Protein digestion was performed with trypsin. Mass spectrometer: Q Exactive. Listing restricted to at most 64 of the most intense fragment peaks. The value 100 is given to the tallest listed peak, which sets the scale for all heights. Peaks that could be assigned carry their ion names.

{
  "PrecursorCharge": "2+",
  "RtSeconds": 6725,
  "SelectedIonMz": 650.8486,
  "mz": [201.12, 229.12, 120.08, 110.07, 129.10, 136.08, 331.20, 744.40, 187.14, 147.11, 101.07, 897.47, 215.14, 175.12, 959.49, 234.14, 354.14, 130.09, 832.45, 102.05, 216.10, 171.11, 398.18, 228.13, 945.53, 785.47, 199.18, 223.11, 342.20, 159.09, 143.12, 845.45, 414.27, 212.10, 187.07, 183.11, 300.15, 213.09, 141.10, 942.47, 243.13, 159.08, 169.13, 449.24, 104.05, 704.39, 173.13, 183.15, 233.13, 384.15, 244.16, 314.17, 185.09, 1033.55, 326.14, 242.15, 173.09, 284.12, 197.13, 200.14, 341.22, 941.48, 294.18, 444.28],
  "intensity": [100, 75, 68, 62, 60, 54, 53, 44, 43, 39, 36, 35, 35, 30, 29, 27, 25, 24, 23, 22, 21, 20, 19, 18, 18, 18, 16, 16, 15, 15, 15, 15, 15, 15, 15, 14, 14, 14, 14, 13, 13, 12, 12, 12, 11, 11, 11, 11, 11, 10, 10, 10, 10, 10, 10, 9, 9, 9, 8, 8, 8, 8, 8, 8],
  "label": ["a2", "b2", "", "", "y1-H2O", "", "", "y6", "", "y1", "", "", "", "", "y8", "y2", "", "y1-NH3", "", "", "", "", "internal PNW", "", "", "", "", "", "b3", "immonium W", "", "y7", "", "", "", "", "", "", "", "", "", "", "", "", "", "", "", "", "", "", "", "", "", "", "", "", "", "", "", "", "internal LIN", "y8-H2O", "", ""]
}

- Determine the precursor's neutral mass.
  1299.683 Da, the result of (m/z minus 1.00728) times 2.

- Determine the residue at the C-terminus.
  K (lysine).

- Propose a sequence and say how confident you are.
  DLINTPNWISK
Match confidence: high

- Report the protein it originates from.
  Desmocollin 2 like (DSC2, A0A671Y5D2), residues 368 to 378.

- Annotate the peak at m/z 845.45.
  The peak at m/z 845.45 belongs to y7, i.e. the last 7 residues (TPNWISK), charge 1+.

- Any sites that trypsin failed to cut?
  Missed sites: 0.

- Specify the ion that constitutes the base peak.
  m/z 201.12 is due to a2, that is, the first 2 residues (DL), charge 1+, minus CO.